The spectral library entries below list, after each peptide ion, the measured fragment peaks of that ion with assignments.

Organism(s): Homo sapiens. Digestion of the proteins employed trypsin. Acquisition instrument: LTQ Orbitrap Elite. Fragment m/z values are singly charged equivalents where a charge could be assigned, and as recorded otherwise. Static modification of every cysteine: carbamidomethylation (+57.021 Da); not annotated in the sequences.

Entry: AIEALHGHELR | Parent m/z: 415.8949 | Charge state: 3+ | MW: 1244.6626
m/z (Th)|Relative intensity (%)|Ion
110.071|31.4|imm H
120.080|10.8|
124.040|7.3|
129.103|7.1|
130.086|7.6|
141.066|36.9|
147.113|15.6|
156.077|11.7|
157.134|75.3|a2
159.076|61.8|
173.094|6.0|int EA-CO
175.119|17.6|y1
178.054|6.3|
185.129|19.2|b2
187.044|6.8|
187.071|67.7|
201.088|6.2|int EA
233.113|9.6|
251.150|9.3|int LH
266.161|19.0|
284.172|47.4|
286.143|15.1|
288.204|14.7|y2
397.257|19.0|
398.214|9.1|
405.220|7.2|
433.217|6.6|
497.293|9.7|
544.325|75.3|
554.308|5.4|y4
611.326|37.8|y5
643.392|100.0|
748.385|63.1|y6
754.423|27.0|
861.468|19.8|y7
932.505|25.1|y8
993.420|5.6|
1043.539|52.8|y9-H2O
1061.548|79.6|y9
1174.648|11.8|
$$$$
P(correct): 99%

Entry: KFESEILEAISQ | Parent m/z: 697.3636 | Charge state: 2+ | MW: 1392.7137
m/z (Th)|Relative intensity (%)|Ion
120.081|15.3|imm F
129.103|5.0|
130.050|20.2|y1-NH3
136.076|7.3|
147.077|41.6|y1
147.981|4.2|
161.186|4.8|
166.087|9.2|
168.534|4.6|
173.128|5.9|
185.128|5.0|int AI
199.072|5.4|
216.098|8.4|y2-H2O
217.082|17.6|y2-NH3
234.109|100.0|y2
258.110|9.5|
286.212|4.2|
426.224|11.4|
488.750|6.3|b8++
524.267|7.1|b9++
621.296|5.2|b5
626.284|5.4|
635.339|4.2|
657.020|5.3|
734.374|20.4|b6
847.454|11.8|b7
851.425|6.1|
945.429|9.5|
976.501|20.5|b8
1004.503|6.9|
1047.532|52.0|b9
1101.560|46.5|
1129.594|7.0|
1160.600|25.7|b10
1161.626|13.7|
1247.656|12.1|b11
1392.612|52.0|
$$$$
P(correct): 99%